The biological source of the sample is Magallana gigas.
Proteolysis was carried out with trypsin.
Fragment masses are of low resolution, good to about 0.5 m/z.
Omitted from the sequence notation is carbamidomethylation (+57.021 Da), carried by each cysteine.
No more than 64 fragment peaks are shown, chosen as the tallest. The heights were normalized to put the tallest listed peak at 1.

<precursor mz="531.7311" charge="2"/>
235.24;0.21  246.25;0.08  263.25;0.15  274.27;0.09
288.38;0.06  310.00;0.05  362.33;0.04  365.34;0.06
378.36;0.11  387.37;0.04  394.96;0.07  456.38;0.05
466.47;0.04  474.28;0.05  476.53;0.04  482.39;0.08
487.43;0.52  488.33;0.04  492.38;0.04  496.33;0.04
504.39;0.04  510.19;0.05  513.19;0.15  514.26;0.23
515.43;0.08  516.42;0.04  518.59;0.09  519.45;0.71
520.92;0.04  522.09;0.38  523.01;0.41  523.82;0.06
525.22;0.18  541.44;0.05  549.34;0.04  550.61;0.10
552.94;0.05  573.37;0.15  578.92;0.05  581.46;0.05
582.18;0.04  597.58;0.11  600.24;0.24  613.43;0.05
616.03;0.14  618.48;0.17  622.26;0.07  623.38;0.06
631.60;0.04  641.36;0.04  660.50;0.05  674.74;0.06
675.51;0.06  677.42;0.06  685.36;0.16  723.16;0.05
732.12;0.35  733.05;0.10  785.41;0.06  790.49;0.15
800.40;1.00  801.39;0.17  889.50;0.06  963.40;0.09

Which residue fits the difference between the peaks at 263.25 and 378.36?
The residue mass of aspartate (D) is 115.03, which matches the gap of 115.11.

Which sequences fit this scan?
{"VYDYCSQK": 0.99}

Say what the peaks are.
235.24	a2
263.25	b2
362.33	y3
378.36	b3
482.39	y7^2
523.01	prec-H2O^2
685.36	y5
800.40	y6
801.39	y6+i
963.40	y7

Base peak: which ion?
m/z: 800.40 | Ion: y6 | Description: the last 6 residues (DYCSQK), charge 1+

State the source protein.
Metabotropic glutamate receptor 3 (CGI_10001665, K1RWX7), residues 107 to 114; the same sequence is also encoded elsewhere (other genes: 1).